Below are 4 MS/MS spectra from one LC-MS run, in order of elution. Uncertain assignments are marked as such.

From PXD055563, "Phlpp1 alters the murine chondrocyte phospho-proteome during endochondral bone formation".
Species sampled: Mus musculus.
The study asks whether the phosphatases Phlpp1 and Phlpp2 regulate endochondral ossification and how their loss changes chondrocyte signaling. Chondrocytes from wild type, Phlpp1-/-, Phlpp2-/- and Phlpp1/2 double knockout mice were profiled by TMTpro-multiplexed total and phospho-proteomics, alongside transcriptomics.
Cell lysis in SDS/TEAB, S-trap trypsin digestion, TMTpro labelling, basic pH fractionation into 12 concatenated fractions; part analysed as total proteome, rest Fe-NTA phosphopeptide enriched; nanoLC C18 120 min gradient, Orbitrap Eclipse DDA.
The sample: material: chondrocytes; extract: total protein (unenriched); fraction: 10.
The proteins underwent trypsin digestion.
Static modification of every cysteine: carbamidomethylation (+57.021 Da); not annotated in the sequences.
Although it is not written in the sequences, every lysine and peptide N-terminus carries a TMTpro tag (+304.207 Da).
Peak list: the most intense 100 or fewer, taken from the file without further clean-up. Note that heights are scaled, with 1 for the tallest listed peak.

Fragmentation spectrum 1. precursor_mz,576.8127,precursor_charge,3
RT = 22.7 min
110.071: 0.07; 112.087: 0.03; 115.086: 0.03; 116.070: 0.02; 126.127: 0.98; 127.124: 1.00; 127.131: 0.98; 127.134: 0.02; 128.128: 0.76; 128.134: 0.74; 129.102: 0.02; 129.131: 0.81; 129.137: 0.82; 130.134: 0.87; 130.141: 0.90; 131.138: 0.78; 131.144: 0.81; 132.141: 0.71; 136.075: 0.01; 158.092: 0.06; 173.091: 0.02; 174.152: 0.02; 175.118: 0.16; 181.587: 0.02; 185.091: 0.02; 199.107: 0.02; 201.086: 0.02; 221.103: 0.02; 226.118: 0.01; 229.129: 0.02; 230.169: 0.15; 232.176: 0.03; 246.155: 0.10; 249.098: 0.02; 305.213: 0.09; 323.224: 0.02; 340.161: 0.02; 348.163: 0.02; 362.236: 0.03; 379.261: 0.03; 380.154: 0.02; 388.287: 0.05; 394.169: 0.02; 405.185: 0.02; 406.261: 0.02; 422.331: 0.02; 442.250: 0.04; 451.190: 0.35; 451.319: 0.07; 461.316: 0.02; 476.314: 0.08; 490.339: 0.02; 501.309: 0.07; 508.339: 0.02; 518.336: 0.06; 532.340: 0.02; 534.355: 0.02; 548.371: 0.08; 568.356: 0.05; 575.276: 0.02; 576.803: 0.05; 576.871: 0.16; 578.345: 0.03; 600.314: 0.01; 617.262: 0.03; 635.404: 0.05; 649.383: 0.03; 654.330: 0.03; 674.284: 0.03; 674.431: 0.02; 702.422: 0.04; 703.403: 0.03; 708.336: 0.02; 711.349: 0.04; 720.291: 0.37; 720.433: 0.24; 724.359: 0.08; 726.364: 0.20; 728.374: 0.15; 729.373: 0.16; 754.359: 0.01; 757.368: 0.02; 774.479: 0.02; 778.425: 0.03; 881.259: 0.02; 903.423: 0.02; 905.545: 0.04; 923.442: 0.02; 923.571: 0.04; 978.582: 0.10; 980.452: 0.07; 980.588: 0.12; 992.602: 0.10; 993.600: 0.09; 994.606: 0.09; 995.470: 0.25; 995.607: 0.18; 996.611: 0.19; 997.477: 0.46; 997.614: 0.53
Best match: unassigned
Neutral mass: 1727.416 Da

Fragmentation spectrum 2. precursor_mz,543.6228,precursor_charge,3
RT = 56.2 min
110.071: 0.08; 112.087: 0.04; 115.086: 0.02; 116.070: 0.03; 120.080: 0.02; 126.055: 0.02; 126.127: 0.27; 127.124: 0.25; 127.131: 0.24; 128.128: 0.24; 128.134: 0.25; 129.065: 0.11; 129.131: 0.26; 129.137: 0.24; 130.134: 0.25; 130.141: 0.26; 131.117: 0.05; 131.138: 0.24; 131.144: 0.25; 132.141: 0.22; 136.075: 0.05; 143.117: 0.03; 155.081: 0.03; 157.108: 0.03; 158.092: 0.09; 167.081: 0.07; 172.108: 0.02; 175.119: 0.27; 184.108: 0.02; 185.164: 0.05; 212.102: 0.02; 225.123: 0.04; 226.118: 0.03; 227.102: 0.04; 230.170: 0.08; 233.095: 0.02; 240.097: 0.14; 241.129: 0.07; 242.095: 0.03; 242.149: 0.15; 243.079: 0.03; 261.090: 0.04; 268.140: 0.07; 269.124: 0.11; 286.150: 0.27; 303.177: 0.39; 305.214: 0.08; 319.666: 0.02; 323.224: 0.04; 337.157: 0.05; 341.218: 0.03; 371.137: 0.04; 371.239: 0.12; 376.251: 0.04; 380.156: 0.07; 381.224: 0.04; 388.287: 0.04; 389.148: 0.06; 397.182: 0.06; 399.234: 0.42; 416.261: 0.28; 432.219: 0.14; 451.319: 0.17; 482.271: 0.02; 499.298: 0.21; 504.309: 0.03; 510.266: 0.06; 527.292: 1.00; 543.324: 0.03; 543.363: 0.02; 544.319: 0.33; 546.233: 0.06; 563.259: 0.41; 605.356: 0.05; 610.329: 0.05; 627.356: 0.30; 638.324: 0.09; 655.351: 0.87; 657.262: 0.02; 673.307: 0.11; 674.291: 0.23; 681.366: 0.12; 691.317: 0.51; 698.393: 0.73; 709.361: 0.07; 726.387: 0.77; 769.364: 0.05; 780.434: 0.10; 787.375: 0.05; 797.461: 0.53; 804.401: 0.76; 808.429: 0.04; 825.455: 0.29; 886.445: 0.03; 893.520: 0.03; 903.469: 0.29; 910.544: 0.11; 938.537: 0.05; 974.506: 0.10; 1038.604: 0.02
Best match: no reliable match
Neutral mass: 1627.847 Da

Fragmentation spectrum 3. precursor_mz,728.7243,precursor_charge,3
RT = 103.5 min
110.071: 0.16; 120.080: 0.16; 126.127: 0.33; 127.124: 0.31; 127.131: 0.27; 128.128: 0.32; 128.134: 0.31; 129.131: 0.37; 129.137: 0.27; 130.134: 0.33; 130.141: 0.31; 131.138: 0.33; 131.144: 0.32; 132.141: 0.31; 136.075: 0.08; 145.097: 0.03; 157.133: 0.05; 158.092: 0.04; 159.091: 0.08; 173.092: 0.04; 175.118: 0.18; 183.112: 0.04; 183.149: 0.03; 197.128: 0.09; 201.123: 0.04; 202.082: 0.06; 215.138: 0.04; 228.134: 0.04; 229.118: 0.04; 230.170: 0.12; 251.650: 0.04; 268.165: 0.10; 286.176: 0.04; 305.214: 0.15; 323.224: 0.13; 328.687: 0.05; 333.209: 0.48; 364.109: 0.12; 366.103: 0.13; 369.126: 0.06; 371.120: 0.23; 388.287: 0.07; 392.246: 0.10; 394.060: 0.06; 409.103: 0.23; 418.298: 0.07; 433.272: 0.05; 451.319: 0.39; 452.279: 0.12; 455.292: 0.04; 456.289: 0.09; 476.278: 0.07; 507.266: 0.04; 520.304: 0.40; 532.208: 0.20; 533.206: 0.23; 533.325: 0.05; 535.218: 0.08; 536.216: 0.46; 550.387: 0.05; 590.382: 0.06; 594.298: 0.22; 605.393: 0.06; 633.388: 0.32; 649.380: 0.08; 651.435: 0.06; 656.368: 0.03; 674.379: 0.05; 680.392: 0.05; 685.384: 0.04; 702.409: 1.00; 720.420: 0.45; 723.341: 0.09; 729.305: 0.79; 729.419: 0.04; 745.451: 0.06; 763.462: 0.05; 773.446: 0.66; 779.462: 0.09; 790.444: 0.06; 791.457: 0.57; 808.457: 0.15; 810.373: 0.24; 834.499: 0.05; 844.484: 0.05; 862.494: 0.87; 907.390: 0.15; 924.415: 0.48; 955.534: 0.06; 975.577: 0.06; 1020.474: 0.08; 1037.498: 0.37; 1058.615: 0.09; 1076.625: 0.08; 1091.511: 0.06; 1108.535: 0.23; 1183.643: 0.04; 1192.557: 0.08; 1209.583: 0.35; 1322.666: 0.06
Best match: none found
Neutral mass: 2183.151 Da

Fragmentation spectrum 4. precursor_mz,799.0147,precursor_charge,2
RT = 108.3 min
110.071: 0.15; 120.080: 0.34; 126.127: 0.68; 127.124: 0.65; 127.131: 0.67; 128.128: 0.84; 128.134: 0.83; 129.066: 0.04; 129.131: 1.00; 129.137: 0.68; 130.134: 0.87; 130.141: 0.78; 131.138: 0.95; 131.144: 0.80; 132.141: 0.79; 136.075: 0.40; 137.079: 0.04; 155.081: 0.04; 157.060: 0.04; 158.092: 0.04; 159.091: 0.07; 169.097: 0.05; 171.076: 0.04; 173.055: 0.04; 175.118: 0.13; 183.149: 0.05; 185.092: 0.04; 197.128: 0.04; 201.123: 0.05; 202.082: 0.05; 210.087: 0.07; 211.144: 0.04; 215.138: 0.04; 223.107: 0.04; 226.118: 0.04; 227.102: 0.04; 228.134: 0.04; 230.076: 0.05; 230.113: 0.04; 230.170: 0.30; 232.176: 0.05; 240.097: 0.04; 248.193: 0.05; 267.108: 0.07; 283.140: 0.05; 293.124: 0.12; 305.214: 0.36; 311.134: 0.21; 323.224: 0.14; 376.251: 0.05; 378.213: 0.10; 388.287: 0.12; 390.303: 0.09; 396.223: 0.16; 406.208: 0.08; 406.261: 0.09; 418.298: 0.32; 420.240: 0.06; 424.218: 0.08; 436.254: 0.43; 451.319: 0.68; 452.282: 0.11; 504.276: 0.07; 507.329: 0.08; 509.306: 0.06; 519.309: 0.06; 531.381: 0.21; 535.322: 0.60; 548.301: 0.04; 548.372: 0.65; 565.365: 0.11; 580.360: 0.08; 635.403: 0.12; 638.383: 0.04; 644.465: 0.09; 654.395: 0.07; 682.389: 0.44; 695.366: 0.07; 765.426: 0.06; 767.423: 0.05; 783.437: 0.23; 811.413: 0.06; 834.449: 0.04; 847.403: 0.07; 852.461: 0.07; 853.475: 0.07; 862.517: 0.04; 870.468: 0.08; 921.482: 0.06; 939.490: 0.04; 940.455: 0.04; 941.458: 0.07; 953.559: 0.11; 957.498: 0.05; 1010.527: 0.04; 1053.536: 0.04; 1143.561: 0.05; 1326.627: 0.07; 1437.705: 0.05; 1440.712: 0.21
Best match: LIIPIYEK
Conf.: tentative
Neutral mass: 1596.015 Da
Fragment assignments: 126.127: reporter, 127.124: reporter, 127.131: reporter, 128.128: reporter, 128.134: reporter, 129.131: reporter, 129.137: reporter, 130.134: reporter, 130.141: reporter, 131.138: reporter, 131.144: reporter, 132.141: reporter, 136.075: Imm-Y, 137.079: Imm-Y 13C, 305.214: cleaved tag, 390.303: a(1), 418.298: b(1), 420.240: y(4)-NH3^2+, 451.319: y(1), 531.381: b(2), 580.360: y(2), 644.465: b(3), 953.559: y(5)